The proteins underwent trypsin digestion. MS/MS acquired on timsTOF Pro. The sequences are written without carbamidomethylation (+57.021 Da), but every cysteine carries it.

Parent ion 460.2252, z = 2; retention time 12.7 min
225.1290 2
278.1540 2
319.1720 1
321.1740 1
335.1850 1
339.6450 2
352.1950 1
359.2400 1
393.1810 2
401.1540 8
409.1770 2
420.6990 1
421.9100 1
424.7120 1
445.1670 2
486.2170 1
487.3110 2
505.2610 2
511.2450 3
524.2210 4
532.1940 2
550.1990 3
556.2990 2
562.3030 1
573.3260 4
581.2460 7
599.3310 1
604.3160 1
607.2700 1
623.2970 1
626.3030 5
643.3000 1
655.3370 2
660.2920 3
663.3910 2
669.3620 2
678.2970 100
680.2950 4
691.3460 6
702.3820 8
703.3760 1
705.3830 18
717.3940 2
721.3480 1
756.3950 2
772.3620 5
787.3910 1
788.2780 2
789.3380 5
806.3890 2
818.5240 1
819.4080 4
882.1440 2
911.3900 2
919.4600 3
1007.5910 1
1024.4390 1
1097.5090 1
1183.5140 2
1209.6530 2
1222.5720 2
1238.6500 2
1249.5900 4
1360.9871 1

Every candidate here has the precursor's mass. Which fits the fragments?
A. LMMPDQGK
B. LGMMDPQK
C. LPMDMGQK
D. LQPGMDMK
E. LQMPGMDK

LQPGMDMK, labeled D. For the b and y ions, the match counts are 0 for A, 0 for B, 0 for C, 5 for D and 3 for E.

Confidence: 0.99
Fragment matches: 678.30 [y6] | 581.25 [y5] | 524.22 [y4] | 660.29 [y6-H2O] | 278.15 [y2] | 393.18 [y3] | 532.19 [internal PGMDM]